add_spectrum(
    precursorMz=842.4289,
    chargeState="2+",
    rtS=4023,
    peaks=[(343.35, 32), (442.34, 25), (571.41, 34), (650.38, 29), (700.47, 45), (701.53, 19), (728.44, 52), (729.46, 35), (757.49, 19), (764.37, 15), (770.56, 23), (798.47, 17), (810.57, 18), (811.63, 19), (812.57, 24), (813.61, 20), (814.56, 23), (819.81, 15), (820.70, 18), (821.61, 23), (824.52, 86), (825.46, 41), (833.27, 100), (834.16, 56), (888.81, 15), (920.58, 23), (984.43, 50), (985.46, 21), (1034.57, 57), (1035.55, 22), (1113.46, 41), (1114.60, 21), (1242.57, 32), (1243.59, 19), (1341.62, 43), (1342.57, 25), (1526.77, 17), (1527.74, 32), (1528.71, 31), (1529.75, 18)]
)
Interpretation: [TMT6plex]-LVEEGYNPSYGAR
Match probability: 99%
Chemical formula: C72[13C]4H115N18[15N]O24
Error: -2.0 ppm
Explained intensity: 52%
Bond coverage: 7 of 12
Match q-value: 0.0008
Residues the ladder does not order: P8-R13
Peak identities: y6 650.38, y7 764.37, y9 984.43, y10 1113.46, y11 1242.57, y12 1341.62, b1 343.35, b2 442.34, b3 571.41, b4 700.47, b5 757.49, b6 920.58, b7 1034.57, precursor-H2O^2 833.27, b4+i 701.53, y9+i 985.46, b7+i 1035.55, y11+i 1243.59, y12+i 1342.57

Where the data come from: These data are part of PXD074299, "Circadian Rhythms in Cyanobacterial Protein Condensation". organism=Synechococcus elongatus PCC 7942 = FACHB-805. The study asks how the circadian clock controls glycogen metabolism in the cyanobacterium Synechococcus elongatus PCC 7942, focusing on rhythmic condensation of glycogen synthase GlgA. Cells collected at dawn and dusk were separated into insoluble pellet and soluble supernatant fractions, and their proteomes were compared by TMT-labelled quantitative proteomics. Experimental condition: strain: PCC 7942; time: dawn; extract: soluble supernatant fraction. Peptides were generated by digestion with trypsin. Instrument: Orbitrap Fusion Lumos (fragmentation by CID). Fragment tolerance: 0.5 m/z.